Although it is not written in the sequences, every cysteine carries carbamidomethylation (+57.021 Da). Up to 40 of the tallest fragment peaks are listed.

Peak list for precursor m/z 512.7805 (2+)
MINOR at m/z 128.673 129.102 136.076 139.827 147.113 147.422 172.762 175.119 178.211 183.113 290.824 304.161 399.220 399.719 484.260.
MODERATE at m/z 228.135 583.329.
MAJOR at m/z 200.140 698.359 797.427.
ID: NIVDVTHAR
Chance of being right: 99%
Modifications: none
Monoisotopic mass: 1023.5461 Da
Bonds covered: 5 of 8
Source protein: Centromere-associated protein E-like isoform X1 (LOC113505257, A0A7E5WSC0)
Species: Trichoplusia ni
Stretches of unproven order: N1-I2, T6-A8
What each peak is:
175.119: y1+
484.260: y4+
583.329: y5+
698.359: y6+
797.427: y7+
399.220: y7++
228.135: b2+
200.140: a2+

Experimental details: The study covers Spodoptera frugiperda and Trichoplusia ni. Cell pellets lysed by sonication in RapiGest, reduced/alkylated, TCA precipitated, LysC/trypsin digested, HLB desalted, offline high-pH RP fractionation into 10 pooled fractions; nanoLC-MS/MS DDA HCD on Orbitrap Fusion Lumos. Recorded for this sample: strain: High Five; material: cells; extract: tryptic peptides, high pH reversed-phase prefractionated; method: MaxQuant Andromeda peak list, HCD FTMS. Digestion enzyme: trypsin. Charge deconvolution was applied to those fragments whose charge was readable.